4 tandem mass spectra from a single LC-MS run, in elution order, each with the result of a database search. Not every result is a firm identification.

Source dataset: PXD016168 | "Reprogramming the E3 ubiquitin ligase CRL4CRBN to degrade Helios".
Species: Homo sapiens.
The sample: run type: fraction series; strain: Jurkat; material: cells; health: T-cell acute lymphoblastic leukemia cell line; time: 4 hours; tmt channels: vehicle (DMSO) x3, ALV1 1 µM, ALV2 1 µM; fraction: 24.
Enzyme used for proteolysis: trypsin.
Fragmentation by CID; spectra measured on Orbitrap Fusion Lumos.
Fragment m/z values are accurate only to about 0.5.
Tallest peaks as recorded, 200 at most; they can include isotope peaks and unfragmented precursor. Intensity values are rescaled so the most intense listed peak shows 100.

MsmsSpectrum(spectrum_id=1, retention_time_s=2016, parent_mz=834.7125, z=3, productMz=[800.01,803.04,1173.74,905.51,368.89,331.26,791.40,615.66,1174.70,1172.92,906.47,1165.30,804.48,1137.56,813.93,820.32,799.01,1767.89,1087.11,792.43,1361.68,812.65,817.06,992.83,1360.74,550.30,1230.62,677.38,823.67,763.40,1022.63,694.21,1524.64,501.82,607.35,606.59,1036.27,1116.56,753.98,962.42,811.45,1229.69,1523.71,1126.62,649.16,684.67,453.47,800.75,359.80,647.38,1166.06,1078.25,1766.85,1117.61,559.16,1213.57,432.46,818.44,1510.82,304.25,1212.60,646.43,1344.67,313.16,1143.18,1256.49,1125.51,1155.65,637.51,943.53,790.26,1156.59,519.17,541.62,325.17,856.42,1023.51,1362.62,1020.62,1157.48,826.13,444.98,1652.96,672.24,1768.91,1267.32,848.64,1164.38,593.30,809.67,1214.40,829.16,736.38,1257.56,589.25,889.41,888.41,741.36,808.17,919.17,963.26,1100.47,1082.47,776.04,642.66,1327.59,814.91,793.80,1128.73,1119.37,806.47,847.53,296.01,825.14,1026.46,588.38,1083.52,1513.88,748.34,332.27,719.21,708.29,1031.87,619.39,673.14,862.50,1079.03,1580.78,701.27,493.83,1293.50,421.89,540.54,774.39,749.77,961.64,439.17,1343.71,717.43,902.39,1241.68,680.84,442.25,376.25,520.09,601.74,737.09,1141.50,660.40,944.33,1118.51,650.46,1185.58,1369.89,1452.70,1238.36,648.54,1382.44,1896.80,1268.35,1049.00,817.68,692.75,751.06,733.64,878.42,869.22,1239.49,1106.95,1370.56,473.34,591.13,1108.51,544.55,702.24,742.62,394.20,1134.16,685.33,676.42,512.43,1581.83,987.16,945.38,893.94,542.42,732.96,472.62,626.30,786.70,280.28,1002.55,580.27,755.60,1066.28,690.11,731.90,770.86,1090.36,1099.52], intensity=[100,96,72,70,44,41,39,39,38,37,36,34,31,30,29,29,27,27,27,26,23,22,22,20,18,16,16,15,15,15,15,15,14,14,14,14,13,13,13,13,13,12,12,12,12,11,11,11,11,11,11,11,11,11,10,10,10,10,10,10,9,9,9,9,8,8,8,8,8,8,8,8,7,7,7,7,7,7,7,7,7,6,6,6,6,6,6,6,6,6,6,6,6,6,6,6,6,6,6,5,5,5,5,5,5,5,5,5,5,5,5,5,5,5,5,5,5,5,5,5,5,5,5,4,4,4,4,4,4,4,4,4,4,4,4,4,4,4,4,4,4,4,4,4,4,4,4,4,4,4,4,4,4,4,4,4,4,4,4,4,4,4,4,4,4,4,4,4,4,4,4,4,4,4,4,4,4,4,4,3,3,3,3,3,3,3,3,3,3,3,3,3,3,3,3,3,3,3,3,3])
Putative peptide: [+229.1629]-TTSSANNPNLMYQ[+0.9840]DEC[+57.0215]DRR (prob. 50%); else [+229.1629]-TTSSANN[+0.9840]PNLMYQDEC[+57.0215]DRR (prob. 5%)
These differ only in where the modification sits.
Measured neutral mass: 2501.116 Da
Matched peaks (best match): y2-H2O 313.16 | y2 or b1 331.26 | b2 432.46 | b7²⁺ 453.47 | b8²⁺ 501.82 | b9²⁺ 559.16 | b10-H2O²⁺ 606.59 | b10²⁺ 615.66 | y9²⁺ 637.51 | b5 677.38 | y10²⁺ 694.21 | b6-NH3 774.39 | b6 791.40 | b6 M+1 792.43 | y13²⁺ 856.42 | b7 905.51 | b7 M+1 906.47 | y7-NH3 962.42 | y7-NH3 M+1 963.26 | y16²⁺ 992.83 | b8 1002.55 | y17²⁺ 1036.27 | b9 1116.56 | b9 M+1 1117.61 | y8-NH3 1125.51 | b18-H2O²⁺ 1155.65 | b10 1229.69 | y9-NH3 1256.49 | y9-NH3 M+1 1257.56 | b11 1360.74 | b12 1523.71 | b12 M+1 1524.64 | b14 1767.89 | b14 M+1 1768.91

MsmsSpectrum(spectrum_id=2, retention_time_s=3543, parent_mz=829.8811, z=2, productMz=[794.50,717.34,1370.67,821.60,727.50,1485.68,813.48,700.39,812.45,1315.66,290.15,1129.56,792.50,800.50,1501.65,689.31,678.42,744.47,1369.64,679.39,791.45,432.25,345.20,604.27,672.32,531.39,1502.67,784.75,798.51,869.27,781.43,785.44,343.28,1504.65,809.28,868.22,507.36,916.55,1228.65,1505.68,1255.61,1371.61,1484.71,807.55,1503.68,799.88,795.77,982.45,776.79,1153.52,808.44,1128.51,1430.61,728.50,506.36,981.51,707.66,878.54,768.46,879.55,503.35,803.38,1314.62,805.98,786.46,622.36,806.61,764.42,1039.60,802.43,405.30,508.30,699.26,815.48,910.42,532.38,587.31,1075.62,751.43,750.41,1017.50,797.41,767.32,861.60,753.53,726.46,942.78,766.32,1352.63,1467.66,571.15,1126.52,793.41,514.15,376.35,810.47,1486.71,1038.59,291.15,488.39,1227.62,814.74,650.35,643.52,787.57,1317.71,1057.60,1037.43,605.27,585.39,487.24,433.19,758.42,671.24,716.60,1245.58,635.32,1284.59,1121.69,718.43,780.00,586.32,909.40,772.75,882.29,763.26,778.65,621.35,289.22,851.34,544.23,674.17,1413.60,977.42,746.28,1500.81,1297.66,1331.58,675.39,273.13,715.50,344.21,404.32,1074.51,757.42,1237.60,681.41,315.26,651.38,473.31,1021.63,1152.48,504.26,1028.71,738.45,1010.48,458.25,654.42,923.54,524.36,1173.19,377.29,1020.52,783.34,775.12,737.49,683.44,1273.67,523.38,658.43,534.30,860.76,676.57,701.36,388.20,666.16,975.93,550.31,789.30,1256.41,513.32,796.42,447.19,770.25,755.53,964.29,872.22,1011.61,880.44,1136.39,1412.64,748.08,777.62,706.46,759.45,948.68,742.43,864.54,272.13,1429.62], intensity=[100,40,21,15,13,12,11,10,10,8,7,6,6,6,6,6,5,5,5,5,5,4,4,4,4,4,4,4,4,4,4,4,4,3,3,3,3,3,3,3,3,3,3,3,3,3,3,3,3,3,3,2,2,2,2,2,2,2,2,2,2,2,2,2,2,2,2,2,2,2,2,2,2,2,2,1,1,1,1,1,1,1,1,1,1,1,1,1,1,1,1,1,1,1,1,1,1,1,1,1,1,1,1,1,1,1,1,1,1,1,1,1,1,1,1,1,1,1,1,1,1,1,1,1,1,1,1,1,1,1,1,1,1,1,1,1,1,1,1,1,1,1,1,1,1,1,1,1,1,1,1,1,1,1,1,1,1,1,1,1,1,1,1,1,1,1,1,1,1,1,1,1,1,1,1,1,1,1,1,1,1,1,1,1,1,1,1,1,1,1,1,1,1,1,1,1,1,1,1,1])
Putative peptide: [+229.1629]-DSVFLSC[+57.0215]SEDN[+0.9840]R (prob. 85%)
Explained intensity: 12%; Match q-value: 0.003; Measured neutral mass: 1657.748 Da; Order not fixed by the main ion series: C7-D10
Matched peaks: y2 290.15 | b1 345.20 | b2 432.25 | b2 M+1 433.19 | b3 531.39 | b3 M+1 532.38 | y5-NH3 604.27 | y5-NH3 M+1 605.27 | b4 678.42 | y6 781.43 | b5 791.45 | precursor-NH3²⁺ 821.60 | b6 878.54 | y8 981.51 | y9 1128.51 | b10 1369.64 | b11 1484.71

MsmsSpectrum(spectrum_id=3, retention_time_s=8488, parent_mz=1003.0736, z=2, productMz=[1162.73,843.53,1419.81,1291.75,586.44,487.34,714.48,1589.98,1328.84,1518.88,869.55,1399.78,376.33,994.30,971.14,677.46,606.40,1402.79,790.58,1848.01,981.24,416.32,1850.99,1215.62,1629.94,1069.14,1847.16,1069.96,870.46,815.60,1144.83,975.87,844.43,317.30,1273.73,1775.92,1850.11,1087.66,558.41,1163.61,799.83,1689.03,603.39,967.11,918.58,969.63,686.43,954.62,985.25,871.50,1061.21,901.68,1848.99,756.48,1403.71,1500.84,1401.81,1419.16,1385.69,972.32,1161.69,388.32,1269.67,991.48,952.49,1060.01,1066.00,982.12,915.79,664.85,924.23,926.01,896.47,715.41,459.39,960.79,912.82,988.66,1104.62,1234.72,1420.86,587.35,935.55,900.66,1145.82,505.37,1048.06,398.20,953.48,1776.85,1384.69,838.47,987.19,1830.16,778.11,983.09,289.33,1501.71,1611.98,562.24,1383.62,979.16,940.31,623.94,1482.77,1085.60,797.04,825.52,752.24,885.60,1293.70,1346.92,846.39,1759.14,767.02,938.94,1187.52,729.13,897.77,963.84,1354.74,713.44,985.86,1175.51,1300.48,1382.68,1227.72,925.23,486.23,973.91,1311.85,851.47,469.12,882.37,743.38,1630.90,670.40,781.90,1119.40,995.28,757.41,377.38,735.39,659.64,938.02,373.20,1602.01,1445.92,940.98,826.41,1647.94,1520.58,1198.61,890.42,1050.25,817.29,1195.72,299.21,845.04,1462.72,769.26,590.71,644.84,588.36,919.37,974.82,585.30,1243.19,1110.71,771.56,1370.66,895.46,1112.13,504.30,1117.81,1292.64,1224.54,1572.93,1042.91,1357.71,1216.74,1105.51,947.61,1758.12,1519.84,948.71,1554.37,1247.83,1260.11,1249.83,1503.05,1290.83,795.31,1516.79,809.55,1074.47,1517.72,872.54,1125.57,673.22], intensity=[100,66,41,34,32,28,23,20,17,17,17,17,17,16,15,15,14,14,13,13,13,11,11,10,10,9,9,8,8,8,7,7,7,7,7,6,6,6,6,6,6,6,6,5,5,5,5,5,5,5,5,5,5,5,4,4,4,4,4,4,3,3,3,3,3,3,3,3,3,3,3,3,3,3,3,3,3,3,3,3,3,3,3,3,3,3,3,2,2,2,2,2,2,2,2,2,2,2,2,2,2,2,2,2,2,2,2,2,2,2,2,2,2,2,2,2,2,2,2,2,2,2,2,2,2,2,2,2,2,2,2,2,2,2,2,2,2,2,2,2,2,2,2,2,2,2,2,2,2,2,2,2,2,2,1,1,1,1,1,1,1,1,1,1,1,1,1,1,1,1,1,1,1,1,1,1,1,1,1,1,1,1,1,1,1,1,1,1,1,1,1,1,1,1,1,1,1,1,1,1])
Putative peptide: [+229.1629]-GSLVQEPFQLATEK[+229.1629] (prob. 99%)
Explained intensity: 55%; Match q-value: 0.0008; Measured neutral mass: 2004.133 Da; Peptide ends: one end was not made by the enzyme; Order not fixed by the main ion series: G1-L3, P7-F8
Matched peaks: y1 376.33 | y1 M+1 377.38 | a3 459.39 | b3 487.34 | y2 505.37 | a4 558.41 | b4 586.44 | b4 M+1 587.35 | y3 606.40 | y4 677.46 | a5 686.43 | b5 714.48 | b5 M+1 715.41 | y5 790.58 | a6 815.60 | b6-H2O 825.52 | b6 843.53 | b6 M+1 844.43 | y6-H2O 900.66 | y6 918.58 | precursor-H2O²⁺ 994.30 | b8 1087.66 | y8 1162.73 | y8 M+1 1163.61 | b9 1215.62 | b9 M+1 1216.74 | y9-H2O 1273.73 | y9 1291.75 | y9 M+1 1292.64 | b10 1328.84 | b11 1399.78 | y10-H2O 1401.81 | y10-NH3 1402.79 | y10-NH3 M+1 1403.71 | y10 1419.81 | y10 M+1 1420.86 | b12-H2O 1482.77 | y11 1518.88 | y11 M+1 1519.84 | b13-H2O 1611.98 | b13 1629.94 | b13 M+1 1630.90

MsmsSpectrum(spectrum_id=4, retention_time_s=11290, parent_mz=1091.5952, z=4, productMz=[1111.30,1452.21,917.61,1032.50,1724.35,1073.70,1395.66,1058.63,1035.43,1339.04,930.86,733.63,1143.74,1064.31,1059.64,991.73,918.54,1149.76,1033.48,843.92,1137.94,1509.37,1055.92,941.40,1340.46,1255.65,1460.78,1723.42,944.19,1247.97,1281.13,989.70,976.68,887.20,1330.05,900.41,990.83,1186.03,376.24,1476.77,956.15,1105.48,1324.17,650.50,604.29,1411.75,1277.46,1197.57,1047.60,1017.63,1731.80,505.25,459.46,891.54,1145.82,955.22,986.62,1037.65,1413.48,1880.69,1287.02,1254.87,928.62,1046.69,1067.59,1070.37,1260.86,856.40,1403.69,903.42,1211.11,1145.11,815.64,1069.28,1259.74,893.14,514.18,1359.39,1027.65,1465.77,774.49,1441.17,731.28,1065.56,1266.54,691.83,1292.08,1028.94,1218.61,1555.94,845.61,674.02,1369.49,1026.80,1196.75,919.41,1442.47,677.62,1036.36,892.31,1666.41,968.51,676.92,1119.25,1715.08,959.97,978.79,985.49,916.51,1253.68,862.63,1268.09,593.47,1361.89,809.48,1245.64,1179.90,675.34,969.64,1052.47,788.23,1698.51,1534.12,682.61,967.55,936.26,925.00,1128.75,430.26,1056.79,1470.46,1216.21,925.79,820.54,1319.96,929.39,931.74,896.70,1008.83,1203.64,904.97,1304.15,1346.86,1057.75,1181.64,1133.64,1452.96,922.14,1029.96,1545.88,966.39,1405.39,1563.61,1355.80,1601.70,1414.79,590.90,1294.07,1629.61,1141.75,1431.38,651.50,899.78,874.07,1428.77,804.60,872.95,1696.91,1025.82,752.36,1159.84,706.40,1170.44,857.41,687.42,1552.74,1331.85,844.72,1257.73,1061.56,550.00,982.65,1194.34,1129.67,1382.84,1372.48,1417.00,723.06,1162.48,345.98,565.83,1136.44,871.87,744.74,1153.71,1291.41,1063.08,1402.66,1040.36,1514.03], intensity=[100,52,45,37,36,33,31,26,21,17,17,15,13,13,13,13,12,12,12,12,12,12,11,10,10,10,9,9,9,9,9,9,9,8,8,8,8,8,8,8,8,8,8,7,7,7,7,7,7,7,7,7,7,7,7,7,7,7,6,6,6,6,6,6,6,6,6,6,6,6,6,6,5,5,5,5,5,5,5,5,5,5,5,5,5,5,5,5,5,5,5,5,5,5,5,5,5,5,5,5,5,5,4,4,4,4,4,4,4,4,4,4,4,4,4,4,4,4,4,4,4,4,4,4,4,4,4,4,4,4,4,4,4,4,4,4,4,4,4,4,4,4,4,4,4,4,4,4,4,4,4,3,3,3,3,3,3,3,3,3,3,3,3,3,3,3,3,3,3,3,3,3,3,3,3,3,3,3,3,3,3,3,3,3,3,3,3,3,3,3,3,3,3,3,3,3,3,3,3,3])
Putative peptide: [+229.1629]-SLGN[+0.9840]VIDPLDVIYGISLQGLHNQLLNSNLDPSEVEK[+229.1629] (prob. 40%); else [+229.1629]-SLGNVIDPLDVIYGISLQ[+0.9840]GLHNQLLNSNLDPSEVEK[+229.1629] (prob. 20%)
These differ only in where the modification sits.
Measured neutral mass: 4362.352 Da
Matched peaks (best match): b2 430.26 | y4 733.63 | y5 820.54 | y13²⁺ or b14²⁺ 843.92 | y6-NH3 or b15²⁺ 900.41 | y6 917.61 | y6 M+1 918.54 | b16²⁺ 944.19 | y7 1032.50 | y7 M+1 1033.48 | b18-H2O²⁺ 1055.92 | b20²⁺ 1149.76 | y9 1259.74 | y22²⁺ or b23²⁺ 1339.04 | y10 1346.86 | b24²⁺ 1395.66 | b25²⁺ 1452.21 | y11 1460.78 | b26²⁺ 1509.37 | b30²⁺ 1724.35